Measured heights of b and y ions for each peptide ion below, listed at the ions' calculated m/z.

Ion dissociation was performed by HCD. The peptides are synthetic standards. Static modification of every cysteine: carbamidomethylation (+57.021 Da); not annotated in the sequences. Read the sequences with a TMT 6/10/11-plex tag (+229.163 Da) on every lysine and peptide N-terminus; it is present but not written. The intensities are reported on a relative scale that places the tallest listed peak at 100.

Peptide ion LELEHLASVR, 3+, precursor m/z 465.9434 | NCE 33
[
  175.119 18 <y1>
  274.187 2 <y2>
  341.703 30 <y6^2>
  343.254 5 <b1>
  361.219 15 <y3>
  406.225 2 <y7^2>
  426.245 78 <b5^2>
  432.257 100 <y4>
  462.767 2 <y8^2>
  472.297 33 <b2>
  482.787 8 <b6^2>
  518.305 5 <b7^2>
  527.288 1 <y9^2>
  545.341 79 <y5>
  561.821 2 <b8^2>
  585.381 29 <b3>
  682.399 15 <y6>
  714.424 96 <b4>
  811.442 3 <y7>
  851.482 6 <b5>
]

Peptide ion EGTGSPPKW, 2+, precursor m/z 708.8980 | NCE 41
[
  359.213 36 <b1>
  416.234 21 <b2>
  501.285 3 <y7^2>
  517.282 24 <b3>
  562.355 21 <y2>
  574.303 41 <b4>
  606.853 7 <b8^2>
  659.408 53 <y3>
  661.335 71 <b5>
  756.461 100 <y4>
  758.388 4 <b6>
  843.493 8 <y5>
  900.514 10 <y6>
  1001.562 6 <y7>
  1058.583 13 <y8>
]

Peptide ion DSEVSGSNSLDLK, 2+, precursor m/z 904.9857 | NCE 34
[
  345.197 31 <b1>
  376.276 42 <y1>
  432.229 11 <b2>
  489.360 100 <y2>
  561.272 49 <b3>
  604.387 19 <y3>
  660.340 29 <b4>
  717.471 6 <y4>
  747.372 14 <b5>
  804.394 5 <b6>
  804.503 6 <y5>
  891.426 7 <b7>
  918.546 6 <y6>
  1005.469 7 <b8>
  1062.599 11 <y8>
  1092.501 7 <b9>
  1149.631 19 <y9>
  1205.585 6 <b10>
  1248.700 9 <y10>
  1320.612 38 <b11>
  1377.742 2 <y11>
  1433.696 6 <b12>
  1464.774 7 <y12>
]

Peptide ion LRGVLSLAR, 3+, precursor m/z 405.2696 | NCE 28
[
  175.119 72 <y1>
  223.640 3 <y4^2>
  246.156 11 <y2>
  250.181 36 <b2^2>
  278.692 12 <b3^2>
  280.182 8 <y5^2>
  328.226 8 <b4^2>
  343.254 7 <b1>
  359.240 21 <y3>
  384.768 14 <b5^2>
  428.284 43 <b6^2>
  436.277 3 <y8^2>
  446.272 94 <y4>
  484.826 94 <b7^2>
  520.345 100 <b8^2>
  559.356 45 <y5>
  658.425 7 <y6>
  715.446 18 <y7>
  855.561 5 <b6>
  968.645 4 <b7>
]

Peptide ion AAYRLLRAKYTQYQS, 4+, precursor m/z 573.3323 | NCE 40
[
  106.050 48 <y1>
  234.108 15 <y2>
  301.207 15 <b1>
  346.208 46 <b4^2>
  358.564 9 <b7^3>
  372.244 28 <b2>
  459.292 7 <b6^2>
  535.308 20 <b3>
  555.684 7 <b10^3>
  572.861 78 <b8^2>
  589.366 52 <b11^3>
  632.052 100 <b12^3>
  640.362 24 <y13^3>
  686.407 46 <b13^3>
  800.456 11 <y11^2>
]